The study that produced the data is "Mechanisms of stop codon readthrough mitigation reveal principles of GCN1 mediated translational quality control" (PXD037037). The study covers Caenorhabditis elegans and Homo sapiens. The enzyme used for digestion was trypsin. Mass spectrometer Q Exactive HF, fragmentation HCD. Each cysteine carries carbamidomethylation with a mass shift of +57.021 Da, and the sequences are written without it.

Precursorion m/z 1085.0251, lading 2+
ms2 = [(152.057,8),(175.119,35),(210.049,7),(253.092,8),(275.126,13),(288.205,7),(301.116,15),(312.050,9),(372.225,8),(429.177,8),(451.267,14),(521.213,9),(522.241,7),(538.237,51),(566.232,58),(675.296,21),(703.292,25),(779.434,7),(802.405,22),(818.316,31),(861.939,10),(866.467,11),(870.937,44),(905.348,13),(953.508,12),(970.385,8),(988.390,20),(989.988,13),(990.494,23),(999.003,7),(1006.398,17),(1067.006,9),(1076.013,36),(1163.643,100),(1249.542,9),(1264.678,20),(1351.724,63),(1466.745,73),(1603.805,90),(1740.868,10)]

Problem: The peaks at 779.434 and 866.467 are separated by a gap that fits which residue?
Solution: The observed gap, 87.033, agrees with the residue mass of serine (S), 87.032.

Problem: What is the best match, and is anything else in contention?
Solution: {"GDQQHHDSTPLSSTNLYIR": "99%"}

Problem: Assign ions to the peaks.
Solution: 175.12 (y1), 253.09 (int HD), 275.13 (int HH), 288.21 (y2), 301.12 (b3), 429.18 (b4), 451.27 (y3), 538.24 (a5), 566.23 (b5), 675.30 (a6), 703.29 (b6), 779.43 (y6), 802.41 (y14^2+), 818.32 (b7), 861.94 (y15-H2O^2+), 866.47 (y7), 870.94 (y15^2+), 905.35 (b8), 953.51 (y8), 988.39 (b9-H2O), 989.99 (y17-H2O^2+), 990.49 (y17-NH3^2+), 999.00 (y17^2+), 1006.40 (b9), 1076.01 (parent-H2O^2+), 1163.64 (y10), 1264.68 (y11), 1351.72 (y12), 1466.75 (y13), 1603.81 (y14), 1740.87 (y15)

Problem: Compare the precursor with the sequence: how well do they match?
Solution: theoretical_mz=1085.0196; error=+5.1 ppm.

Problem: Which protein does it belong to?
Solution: RRM domain-containing protein (sup-26, D5MCR3, Caenorhabditis elegans), residues 135 to 153.

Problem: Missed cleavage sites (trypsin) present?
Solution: Zero missed sites.

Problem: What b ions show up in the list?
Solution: b3, b4, b5, b6, b7, b8 and b9.